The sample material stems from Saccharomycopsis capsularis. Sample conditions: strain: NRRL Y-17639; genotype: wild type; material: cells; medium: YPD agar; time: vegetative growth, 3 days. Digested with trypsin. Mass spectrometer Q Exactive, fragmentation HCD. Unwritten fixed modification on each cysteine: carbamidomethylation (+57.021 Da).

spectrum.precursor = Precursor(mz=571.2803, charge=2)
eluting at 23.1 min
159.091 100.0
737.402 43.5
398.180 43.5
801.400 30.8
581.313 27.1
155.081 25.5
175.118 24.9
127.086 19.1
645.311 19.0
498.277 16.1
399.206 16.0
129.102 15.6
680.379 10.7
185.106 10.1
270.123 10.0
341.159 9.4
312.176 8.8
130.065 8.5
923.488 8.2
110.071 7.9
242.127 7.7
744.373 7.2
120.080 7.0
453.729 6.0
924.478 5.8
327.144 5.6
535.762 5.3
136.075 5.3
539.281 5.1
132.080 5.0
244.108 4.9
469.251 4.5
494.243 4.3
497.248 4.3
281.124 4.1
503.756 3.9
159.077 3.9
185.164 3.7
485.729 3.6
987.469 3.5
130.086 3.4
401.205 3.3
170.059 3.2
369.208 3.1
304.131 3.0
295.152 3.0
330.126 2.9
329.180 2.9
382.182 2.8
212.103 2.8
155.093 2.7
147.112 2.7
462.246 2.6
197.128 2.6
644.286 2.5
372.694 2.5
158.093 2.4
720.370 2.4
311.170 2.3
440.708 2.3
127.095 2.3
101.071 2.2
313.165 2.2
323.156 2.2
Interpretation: [Delta:H(2)C(2)]-AGWGVM[Oxidation]VSHR
How sure: 85%
Mods: an acetaldehyde adduct on the N-terminus and oxidation on M6
Error: -3.3 ppm
Matched intensity: 75%
Bonds covered: 8 of 9
Residues whose order the peaks leave open: A1-G2
Interpreted peaks: 110.071 -> Imm-H | 127.086 -> a2 | 155.081 -> b2 | 158.093 -> y1-NH3 | 159.091 -> Imm-W | 175.118 -> y1 | 244.108 -> GW internal | 295.152 -> y2-NH3 | 304.131 -> GVM[Oxidation] internal | 312.176 -> y2 | 313.165 -> a3 | 323.156 -> y5²⁺ | 341.159 -> b3 | 372.694 -> y6²⁺ | 382.182 -> y3-NH3 | 398.180 -> b4 | 399.206 -> y3 | 401.205 -> y7²⁺ | 462.246 -> y8-CH4SO²⁺ | 469.251 -> a5 | 485.729 -> y8-NH3²⁺ | 494.243 -> y8²⁺ | 497.248 -> b5 | 498.277 -> y4 | 539.281 -> precursor-CH4SO²⁺ | 581.313 -> y5-CH4SO | 644.286 -> b6 | 645.311 -> y5 | 680.379 -> y6-CH4SO | 737.402 -> y7-CH4SO | 744.373 -> y6 | 801.400 -> y7